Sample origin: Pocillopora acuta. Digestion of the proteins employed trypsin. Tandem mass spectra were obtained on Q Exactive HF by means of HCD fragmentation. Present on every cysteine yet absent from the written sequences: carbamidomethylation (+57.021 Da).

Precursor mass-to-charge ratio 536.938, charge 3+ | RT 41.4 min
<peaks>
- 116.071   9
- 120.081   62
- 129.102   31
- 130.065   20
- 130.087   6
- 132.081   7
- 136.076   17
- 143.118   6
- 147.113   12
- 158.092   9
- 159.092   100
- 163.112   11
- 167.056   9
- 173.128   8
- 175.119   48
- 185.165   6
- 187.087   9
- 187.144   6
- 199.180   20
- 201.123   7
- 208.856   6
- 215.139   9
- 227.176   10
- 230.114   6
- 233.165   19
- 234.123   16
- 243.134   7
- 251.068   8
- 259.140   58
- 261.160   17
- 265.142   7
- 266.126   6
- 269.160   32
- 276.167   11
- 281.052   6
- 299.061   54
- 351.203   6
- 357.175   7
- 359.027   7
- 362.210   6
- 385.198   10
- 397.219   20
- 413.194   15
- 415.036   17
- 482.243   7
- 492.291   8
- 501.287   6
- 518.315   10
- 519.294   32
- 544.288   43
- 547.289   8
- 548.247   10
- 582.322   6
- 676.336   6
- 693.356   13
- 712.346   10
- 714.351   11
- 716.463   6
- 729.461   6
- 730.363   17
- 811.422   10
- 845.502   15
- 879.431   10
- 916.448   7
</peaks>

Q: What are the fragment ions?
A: 120.081 is imm F; 159.092 is imm W; 259.140 is b2-NH3; 266.126 is GAH internal; 269.160 is y2; 276.167 is b2; 397.219 is y4; 413.194 is FGAH internal; 544.288 is y5; 547.289 is b5-H2O; 676.336 is b6-NH3; 693.356 is b6; 730.363 is y6; 879.431 is b7; 916.448 is y7

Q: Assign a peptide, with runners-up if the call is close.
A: KFSTTQWWFGAHL, probability 0.99

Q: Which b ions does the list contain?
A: b2, b6 and b7.